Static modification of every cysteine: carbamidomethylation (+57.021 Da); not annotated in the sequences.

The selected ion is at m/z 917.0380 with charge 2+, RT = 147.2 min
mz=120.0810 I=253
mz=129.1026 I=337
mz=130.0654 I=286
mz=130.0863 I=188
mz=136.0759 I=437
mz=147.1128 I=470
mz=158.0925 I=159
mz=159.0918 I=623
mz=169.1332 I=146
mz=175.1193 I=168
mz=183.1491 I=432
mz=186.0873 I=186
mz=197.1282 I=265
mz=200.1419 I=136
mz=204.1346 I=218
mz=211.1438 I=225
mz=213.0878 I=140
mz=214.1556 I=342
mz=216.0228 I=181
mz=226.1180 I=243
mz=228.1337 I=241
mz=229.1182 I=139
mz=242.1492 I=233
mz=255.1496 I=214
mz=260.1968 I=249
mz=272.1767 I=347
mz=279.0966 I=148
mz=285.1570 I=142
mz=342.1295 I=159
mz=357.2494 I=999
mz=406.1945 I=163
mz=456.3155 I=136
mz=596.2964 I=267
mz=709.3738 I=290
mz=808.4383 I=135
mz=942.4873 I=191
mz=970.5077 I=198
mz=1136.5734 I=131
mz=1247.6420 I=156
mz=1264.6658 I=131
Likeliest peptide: QLINTVHVDMLIVPLK
Confidence: 90%
Elemental formula: C84H145N21O22S
Calculated mass: 1832.0594 Da
Mass error: +1.1 ppm
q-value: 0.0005
Source protein: Universal stress protein (uspA, B4F019)
Location: 125-140
Taxon: Proteus mirabilis
Measured neutral mass: 1832.061 Da
Residues the ladder does not order: Q1-L2, I3-L11
Explained peaks: y3 at 357.2494, y1 at 147.1128, a2 at 214.1556, y1-H2O at 129.1026, y2 at 260.1968, b2 at 242.1492, y1-NH3 at 130.0863, b11-NH3 at 1247.6420, y4 at 456.3155, b11 at 1264.6658

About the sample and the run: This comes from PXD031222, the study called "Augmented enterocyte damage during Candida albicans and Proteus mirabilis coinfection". Species in the dataset: Candida albicans and Proteus mirabilis HI4320. The study asks why coinfection of enterocytes with Candida albicans and Proteus mirabilis causes more host cell damage than either microbe alone. For proteomics, P. mirabilis was grown in plain cell culture medium (KBM) or in Candida-conditioned KBM (CCM) for 5 h. Bacterial pellets (proteome) and supernatants (secretome) were analysed to compare hemolysin HpmA abundance. Conditions of this sample: strain: HI4320; medium: KBM cell culture medium; treatment: none (unconditioned medium); time: 5 h. Protease: trypsin. Which instrument? Q Exactive HF.